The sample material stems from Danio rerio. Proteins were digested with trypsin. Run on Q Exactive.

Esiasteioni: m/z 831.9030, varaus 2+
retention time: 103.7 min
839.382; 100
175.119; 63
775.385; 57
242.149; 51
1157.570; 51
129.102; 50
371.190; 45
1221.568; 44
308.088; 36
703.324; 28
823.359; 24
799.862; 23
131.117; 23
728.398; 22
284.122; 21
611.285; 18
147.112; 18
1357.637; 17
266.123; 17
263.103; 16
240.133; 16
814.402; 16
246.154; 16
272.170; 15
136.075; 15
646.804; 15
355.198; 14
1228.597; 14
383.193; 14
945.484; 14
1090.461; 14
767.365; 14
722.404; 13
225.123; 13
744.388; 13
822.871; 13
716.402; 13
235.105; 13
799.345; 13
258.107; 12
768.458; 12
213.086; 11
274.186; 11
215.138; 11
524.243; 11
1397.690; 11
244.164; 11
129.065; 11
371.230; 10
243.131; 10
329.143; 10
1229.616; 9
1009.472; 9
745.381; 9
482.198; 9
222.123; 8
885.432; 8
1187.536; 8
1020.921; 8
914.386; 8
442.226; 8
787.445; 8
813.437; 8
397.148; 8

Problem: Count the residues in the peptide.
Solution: 15 residues long.

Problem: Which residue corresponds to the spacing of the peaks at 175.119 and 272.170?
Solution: Measured gap 97.051 versus residue mass 97.053: a match to proline (P).

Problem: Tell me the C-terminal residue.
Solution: That is arginine (R).

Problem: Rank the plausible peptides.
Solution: LQEAPDAVPHGEM[+15.9949]PR
Confidence: 99%
Competing matches: none close

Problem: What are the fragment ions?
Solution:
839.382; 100 [y7]
175.119; 63 [y1]
775.385; 57 [y7-CH4SO]
242.149; 51 [b2]
1157.570; 51 [y11-CH4SO]
129.102; 50 [none]
371.190; 45 [b3]
1221.568; 44 [y11]
308.088; 36 [none]
703.324; 28 [none]
823.359; 24 [none]
799.862; 23 [none]
131.117; 23 [none]
728.398; 22 [none]
284.122; 21 [internal APD]
611.285; 18 [y11++]
147.112; 18 [none]
1357.637; 17 [y13-CH4SO]
266.123; 17 [none]
263.103; 16 [none]
240.133; 16 [none]
814.402; 16 [none]
246.154; 16 [none]
272.170; 15 [y2]
136.075; 15 [none]
646.804; 15 [y12++]
355.198; 14 [none]
1228.597; 14 [y12-CH4SO]
383.193; 14 [internal PDAV]
945.484; 14 [y9-CH4SO]
1090.461; 14 [none]
767.365; 14 [none]
722.404; 13 [none]
225.123; 13 [b2-NH3]
744.388; 13 [none]
822.871; 13 [none]
716.402; 13 [none]
235.105; 13 [none]
799.345; 13 [none]
258.107; 12 [none]
768.458; 12 [none]
213.086; 11 [none]
274.186; 11 [none]
215.138; 11 [none]
524.243; 11 [none]
1397.690; 11 [none]
244.164; 11 [none]
129.065; 11 [none]
371.230; 10 [none]
243.131; 10 [none]
329.143; 10 [internal QEA]
1229.616; 9 [none]
1009.472; 9 [y9]
745.381; 9 [none]
482.198; 9 [none]
222.123; 8 [none]
885.432; 8 [none]
1187.536; 8 [none]
1020.921; 8 [none]
914.386; 8 [none]
442.226; 8 [b4]
787.445; 8 [none]
813.437; 8 [none]
397.148; 8 [none]

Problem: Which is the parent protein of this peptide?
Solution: DNA replication licensing factor MCM5 (mcm5, Q6NV07), residues 230 to 244.